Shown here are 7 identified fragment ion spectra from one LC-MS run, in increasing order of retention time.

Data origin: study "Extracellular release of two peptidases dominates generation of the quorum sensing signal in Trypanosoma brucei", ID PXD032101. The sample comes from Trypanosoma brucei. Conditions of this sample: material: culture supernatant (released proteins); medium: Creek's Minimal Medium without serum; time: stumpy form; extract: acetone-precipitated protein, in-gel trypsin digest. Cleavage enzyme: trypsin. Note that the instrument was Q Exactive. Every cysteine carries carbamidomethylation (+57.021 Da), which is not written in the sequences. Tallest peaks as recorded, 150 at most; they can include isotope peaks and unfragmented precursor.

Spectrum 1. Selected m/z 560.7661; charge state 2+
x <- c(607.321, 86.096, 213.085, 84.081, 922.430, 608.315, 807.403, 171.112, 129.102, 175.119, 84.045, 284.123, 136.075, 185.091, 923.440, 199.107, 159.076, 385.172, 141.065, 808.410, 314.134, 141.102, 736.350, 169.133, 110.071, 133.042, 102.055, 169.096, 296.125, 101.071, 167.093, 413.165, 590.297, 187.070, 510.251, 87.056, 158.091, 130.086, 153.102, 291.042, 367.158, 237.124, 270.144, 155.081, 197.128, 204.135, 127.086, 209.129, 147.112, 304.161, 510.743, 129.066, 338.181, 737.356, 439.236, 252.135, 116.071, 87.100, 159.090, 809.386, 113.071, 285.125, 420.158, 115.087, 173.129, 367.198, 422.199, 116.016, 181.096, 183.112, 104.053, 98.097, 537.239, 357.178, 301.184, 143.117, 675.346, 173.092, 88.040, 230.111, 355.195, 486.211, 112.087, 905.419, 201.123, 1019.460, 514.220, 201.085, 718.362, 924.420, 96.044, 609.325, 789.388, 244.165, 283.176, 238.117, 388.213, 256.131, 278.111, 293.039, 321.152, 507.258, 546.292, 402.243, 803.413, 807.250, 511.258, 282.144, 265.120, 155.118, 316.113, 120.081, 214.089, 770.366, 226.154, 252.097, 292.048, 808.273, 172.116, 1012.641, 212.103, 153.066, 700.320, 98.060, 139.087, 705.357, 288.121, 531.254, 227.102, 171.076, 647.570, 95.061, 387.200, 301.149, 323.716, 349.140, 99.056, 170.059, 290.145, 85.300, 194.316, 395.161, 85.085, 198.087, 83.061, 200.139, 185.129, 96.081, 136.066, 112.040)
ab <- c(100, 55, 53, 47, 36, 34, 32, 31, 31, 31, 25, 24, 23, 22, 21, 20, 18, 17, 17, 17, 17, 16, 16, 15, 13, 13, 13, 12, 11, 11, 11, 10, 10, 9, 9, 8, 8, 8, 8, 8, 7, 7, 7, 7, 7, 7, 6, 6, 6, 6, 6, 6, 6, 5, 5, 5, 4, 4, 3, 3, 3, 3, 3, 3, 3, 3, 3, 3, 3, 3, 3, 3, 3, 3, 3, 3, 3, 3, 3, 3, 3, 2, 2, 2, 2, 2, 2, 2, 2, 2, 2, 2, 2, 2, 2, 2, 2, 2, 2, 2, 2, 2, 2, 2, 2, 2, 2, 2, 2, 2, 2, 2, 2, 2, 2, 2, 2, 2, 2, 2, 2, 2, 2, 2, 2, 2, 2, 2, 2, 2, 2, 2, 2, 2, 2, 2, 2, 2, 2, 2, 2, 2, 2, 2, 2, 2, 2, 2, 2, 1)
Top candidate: TPDAEPATYR, 0.99
Formula: C48H73N13O18; Explained intensity: 46%; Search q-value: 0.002
Peak assignments: 175.12 = y1 | 338.18 = y2 | 439.24 = y3 | 607.32 = y5 | 304.16 = y5(2+) | 736.35 = y6 | 807.40 = y7 | 922.43 = y8 | 1019.46 = y9 | 510.25 = y9(2+) | 199.11 = b2 | 314.13 = b3 | 385.17 = b4 | 514.22 = b5 | 158.09 = y1-NH3 | 321.15 = y2-NH3 | 422.20 = y3-NH3 | 590.30 = y5-NH3 | 718.36 = y6-H2O | 789.39 = y7-H2O | 181.10 = b2-H2O | 296.13 = b3-H2O | 367.16 = b4-H2O | 171.11 = a2 | 357.18 = a4 | 252.14 = internal PAT-H2O | 270.14 = internal PAT | 284.12 = internal PDA | 316.11 = internal DAE | 413.17 = internal PDAE | 84.05 = Imm-E-H2O | 88.04 = Imm-D | 102.06 = Imm-E | 112.09 = Imm-R-NH3 | 136.08 = Imm-Y | 172.12 = a2+i | 285.13 = internal PDA+i | 737.36 = y6+i | 808.41 = y7+i | 923.44 = y8+i

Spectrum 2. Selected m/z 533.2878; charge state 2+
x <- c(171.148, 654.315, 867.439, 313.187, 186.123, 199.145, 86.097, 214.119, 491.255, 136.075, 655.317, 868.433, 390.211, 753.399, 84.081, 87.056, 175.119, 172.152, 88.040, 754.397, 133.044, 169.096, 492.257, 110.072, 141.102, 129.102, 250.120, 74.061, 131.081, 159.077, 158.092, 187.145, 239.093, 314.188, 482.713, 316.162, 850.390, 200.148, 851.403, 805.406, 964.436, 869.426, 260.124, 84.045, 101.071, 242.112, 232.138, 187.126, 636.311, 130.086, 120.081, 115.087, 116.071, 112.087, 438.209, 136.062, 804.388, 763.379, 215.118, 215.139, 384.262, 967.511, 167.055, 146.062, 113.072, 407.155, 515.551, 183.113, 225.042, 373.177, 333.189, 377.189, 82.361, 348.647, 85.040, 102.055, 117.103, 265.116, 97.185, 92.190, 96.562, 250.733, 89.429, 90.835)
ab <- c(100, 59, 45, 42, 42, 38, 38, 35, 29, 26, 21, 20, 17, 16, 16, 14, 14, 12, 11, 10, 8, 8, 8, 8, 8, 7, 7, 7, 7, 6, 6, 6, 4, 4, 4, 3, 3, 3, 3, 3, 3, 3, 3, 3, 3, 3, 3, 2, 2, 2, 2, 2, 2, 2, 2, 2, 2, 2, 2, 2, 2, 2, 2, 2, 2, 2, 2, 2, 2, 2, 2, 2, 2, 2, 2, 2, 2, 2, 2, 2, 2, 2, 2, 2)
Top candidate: VVNVYTGTGR, 0.99
Formula: C46H76N14O15; Explained intensity: 73%; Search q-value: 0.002
Peak assignments: 175.12 = y1 | 232.14 = y2 | 333.19 = y3 | 390.21 = y4 | 491.26 = y5 | 654.32 = y6 | 753.40 = y7 | 867.44 = y8 | 199.15 = b2 | 313.19 = b3 | 158.09 = y1-NH3 | 215.12 = y2-NH3 | 316.16 = y3-NH3 | 373.18 = y4-NH3 | 636.31 = y6-H2O | 850.39 = y8-NH3 | 171.15 = a2 | 131.08 = internal TG-CO | 159.08 = internal TG | 186.12 = internal VN-CO | 214.12 = internal VN | 242.11 = internal TGT-H2O | 260.12 = internal TGT | 265.12 = internal YT | 74.06 = Imm-T | 87.06 = Imm-N | 112.09 = Imm-R-NH3 | 136.08 = Imm-Y | 172.15 = a2+i | 187.13 = internal VN-CO+i | 200.15 = b2+i | 314.19 = b3+i | 492.26 = y5+i | 655.32 = y6+i | 754.40 = y7+i

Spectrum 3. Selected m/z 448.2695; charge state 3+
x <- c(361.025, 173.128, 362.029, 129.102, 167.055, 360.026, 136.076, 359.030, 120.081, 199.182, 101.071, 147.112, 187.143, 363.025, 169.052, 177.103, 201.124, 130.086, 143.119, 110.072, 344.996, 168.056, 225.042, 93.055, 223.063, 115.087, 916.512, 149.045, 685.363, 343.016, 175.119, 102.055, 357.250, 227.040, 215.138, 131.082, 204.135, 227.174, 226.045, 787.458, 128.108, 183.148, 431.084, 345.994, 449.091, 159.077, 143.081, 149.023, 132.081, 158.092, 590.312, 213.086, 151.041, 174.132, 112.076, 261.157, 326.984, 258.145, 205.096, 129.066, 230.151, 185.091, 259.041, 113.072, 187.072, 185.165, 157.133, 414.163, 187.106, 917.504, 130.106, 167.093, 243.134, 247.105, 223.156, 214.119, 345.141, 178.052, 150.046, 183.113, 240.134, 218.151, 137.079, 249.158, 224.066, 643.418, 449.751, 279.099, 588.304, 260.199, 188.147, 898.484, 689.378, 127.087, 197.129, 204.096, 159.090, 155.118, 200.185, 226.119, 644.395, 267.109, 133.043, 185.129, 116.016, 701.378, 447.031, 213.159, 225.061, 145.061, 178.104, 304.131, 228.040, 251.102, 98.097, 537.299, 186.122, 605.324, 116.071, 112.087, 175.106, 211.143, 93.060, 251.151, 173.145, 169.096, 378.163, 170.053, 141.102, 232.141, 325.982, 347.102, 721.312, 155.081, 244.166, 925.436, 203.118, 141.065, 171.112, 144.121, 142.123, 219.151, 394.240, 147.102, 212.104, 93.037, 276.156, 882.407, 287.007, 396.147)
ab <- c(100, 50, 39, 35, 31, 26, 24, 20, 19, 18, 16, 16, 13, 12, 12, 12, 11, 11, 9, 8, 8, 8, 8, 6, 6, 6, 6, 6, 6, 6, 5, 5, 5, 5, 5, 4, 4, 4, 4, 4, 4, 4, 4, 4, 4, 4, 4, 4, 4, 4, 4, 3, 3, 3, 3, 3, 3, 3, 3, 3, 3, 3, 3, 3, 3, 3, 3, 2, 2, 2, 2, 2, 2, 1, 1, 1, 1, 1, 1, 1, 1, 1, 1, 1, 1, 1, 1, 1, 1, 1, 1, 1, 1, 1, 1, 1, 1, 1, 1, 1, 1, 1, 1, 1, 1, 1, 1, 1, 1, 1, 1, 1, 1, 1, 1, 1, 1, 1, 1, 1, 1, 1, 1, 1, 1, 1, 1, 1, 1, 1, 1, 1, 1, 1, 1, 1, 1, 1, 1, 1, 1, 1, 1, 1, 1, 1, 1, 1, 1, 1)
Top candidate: TVLIEGSGTKPIK, 0.99
Formula: C60H107N15O19; Explained intensity: 20%; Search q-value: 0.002
Peak assignments: 147.11 = y1 | 260.20 = y2 | 357.25 = y3 | 643.42 = y6 | 787.46 = y8 | 394.24 = y8(2+) | 916.51 = y9 | 201.12 = b2 | 129.10 = y1-H2O | 130.09 = y1-NH3 | 898.48 = y9-H2O | 183.11 = b2-H2O | 173.13 = a2 | 102.06 = Imm-E | 130.11 = y1-H2O+i | 174.13 = a2+i

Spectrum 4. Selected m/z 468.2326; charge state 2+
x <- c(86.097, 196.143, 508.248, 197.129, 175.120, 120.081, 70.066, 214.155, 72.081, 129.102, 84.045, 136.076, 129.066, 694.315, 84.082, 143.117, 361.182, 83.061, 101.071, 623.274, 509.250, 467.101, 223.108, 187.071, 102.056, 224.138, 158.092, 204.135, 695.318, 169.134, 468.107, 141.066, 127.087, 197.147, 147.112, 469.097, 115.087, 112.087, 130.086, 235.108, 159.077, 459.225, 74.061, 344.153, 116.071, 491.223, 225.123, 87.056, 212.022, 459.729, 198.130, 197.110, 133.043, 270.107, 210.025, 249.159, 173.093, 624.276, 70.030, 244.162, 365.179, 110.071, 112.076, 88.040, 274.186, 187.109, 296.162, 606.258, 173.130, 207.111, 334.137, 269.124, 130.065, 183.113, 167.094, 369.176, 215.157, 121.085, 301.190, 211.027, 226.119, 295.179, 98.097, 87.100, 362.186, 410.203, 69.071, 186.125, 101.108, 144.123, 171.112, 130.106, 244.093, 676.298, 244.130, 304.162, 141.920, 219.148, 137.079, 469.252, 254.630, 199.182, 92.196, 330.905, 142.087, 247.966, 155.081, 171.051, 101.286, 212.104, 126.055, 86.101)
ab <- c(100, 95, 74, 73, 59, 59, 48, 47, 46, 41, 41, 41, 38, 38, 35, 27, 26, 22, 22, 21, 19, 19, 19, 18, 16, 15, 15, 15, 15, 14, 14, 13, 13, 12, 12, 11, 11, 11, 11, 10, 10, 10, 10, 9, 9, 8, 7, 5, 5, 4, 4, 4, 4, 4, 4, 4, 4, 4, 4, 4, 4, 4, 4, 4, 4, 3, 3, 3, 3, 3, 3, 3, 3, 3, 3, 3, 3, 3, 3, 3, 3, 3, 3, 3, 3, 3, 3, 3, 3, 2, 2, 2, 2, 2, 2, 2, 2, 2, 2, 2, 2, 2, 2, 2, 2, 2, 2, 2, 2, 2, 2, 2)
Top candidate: QIADFGER, 0.99
Formula: C40H62N12O14; Explained intensity: 44%; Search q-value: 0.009
Peak assignments: 175.12 = y1 | 304.16 = y2 | 361.18 = y3 | 508.25 = y4 | 254.63 = y4(2+) | 623.27 = y5 | 694.32 = y6 | 158.09 = y1-NH3 | 344.15 = y3-NH3 | 491.22 = y4-NH3 | 606.26 = y5-NH3 | 676.30 = y6-H2O | 224.14 = b2-H2O | 225.12 = b2-NH3 | 295.18 = b3-H2O | 296.16 = b3-NH3 | 410.20 = b4-H2O | 101.07 = a1 | 214.16 = a2 | 459.23 = parent-H2O(2+) | 334.14 = internal ADF | 84.05 = Imm-E-H2O | 86.10 = Imm-L/I | 88.04 = Imm-D | 102.06 = Imm-E | 112.09 = Imm-R-NH3 | 120.08 = Imm-F | 87.10 = Imm-L/I+i | 121.09 = Imm-F+i | 215.16 = a2+i | 362.19 = y3+i | 459.73 = parent-H2O(2+)+i | 509.25 = y4+i | 624.28 = y5+i | 695.32 = y6+i

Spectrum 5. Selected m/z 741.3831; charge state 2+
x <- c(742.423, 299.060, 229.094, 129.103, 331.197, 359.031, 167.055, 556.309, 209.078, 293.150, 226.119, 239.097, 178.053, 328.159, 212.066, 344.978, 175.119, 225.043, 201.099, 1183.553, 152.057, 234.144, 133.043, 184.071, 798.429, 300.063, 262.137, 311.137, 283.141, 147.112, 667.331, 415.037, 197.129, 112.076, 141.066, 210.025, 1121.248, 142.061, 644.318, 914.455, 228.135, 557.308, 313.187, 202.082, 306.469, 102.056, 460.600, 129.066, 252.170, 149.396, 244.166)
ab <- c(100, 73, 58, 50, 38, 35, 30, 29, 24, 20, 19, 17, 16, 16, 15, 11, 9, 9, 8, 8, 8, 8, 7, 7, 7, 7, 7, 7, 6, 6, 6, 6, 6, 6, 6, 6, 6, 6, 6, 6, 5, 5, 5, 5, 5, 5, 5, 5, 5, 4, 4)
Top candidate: NNVEAGVLEPQPSK, 0.99
Formula: C63H104N18O23; Explained intensity: 35%; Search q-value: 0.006
Peak assignments: 147.11 = y1 | 234.14 = y2 | 331.20 = y3 | 556.31 = y5 | 798.43 = y7 | 229.09 = b2 | 328.16 = b3 | 129.10 = y1-H2O | 313.19 = y3-H2O | 667.33 = y6-H2O | 212.07 = b2-NH3 | 311.14 = b3-NH3 | 201.10 = a2 | 228.14 = internal AGV | 102.06 = Imm-E | 557.31 = y5+i

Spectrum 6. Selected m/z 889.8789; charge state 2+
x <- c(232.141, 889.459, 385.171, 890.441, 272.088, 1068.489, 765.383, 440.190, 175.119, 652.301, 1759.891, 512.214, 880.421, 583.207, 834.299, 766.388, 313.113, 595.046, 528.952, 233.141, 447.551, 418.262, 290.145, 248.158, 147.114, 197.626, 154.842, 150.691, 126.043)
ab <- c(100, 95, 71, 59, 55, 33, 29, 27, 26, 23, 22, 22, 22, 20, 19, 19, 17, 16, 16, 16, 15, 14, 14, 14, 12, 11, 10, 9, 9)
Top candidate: [+42.0106]-SGSGHDQSTDIFSADGR, 0.90
Formula: C71H107N23O31; Explained intensity: 35%; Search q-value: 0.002
Peak assignments: 175.12 = y1 | 232.14 = y2 | 652.30 = y6 | 765.38 = y7 | 880.42 = y8 | 1068.49 = y10 | 583.21 = b6 | 313.11 = b4-H2O | 766.39 = y7+i

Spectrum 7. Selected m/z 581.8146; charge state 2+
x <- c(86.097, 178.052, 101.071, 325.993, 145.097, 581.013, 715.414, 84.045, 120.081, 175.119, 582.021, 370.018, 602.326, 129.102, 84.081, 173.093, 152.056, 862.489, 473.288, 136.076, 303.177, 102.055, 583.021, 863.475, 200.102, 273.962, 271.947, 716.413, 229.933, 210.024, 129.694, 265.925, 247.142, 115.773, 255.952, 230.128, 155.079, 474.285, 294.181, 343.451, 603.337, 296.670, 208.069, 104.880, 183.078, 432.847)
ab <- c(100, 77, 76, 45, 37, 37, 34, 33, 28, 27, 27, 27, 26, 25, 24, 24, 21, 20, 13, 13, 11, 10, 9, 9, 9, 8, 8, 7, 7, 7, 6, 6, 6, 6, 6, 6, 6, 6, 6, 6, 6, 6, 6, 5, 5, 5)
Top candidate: TAQFLEAVGAR, 0.99
Formula: C51H83N15O16; Explained intensity: 52%; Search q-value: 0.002
Peak assignments: 175.12 = y1 | 303.18 = y3 | 473.29 = y5 | 602.33 = y6 | 715.41 = y7 | 862.49 = y8 | 173.09 = b2 | 155.08 = b2-H2O | 145.10 = a2 | 200.10 = internal AQ | 84.05 = Imm-E-H2O | 86.10 = Imm-L/I | 101.07 = Imm-Q | 102.06 = Imm-E | 120.08 = Imm-F | 716.41 = y7+i